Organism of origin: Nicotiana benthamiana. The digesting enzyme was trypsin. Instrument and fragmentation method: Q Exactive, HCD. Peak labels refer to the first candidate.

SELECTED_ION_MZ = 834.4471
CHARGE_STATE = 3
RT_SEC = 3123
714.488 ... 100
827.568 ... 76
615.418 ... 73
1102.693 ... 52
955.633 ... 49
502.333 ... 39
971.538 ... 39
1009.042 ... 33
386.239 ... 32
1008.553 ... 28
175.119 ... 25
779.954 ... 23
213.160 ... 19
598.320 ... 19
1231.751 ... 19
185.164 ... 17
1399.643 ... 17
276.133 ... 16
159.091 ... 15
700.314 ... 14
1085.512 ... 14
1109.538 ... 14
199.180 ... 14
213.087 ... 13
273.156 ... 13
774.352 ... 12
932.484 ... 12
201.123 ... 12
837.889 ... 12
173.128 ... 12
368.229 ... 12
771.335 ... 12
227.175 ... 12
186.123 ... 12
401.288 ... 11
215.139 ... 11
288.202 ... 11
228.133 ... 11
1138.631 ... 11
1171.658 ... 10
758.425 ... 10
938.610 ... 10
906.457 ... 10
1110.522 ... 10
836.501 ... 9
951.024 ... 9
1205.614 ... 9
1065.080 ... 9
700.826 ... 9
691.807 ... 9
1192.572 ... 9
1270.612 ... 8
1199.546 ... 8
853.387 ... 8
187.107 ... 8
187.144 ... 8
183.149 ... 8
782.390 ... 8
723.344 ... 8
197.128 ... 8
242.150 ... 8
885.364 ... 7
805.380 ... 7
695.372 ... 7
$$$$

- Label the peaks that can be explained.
  175.119 is y1 +R | 288.202 is y2 +I | 401.288 is y3 +I | 502.333 is y4 +T | 615.418 is y5 +L | 714.488 is y6 +V | 827.568 is y7 +L | 955.633 is y8 +Q | 1102.693 is y9 +F | 1231.751 is y10 +E | 273.156 is b3 +SGK | 386.239 is b4 +L | 242.150 is b5^2 +P | 598.320 is b6 +D | 695.372 is b7 +P | 782.390 is b8 +S | 1085.512 is b11 +STD | 1199.546 is b12 +N | 1399.643 is b14 +AE | 700.314 is b14^2 | 837.889 is b16^2 +FQ | 938.610 is y8-NH3 | 368.229 is b4-H2O | 691.807 is b14-NH3^2 | 185.164 is int(LV-CO) | 186.123 is int(GK) | 187.144 is int(LT-CO) | 197.128 is int(LT-H2O) | 199.180 is int(II-CO) | 213.087 is int(PD) | 213.160 is int(LV) | 215.139 is int(LT) | 227.175 is int(II) | 276.133 is int(FQ)

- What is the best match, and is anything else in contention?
  - SGKLPDPSSTDNAEFQLVLTIIR (prob. 0.99)

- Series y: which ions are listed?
  y1, y2, y3, y4, y5, y6, y7, y8, y9 and y10.

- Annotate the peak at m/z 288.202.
  It is y2 at m/z 288.202: the last 2 residues (IR), charge 1+.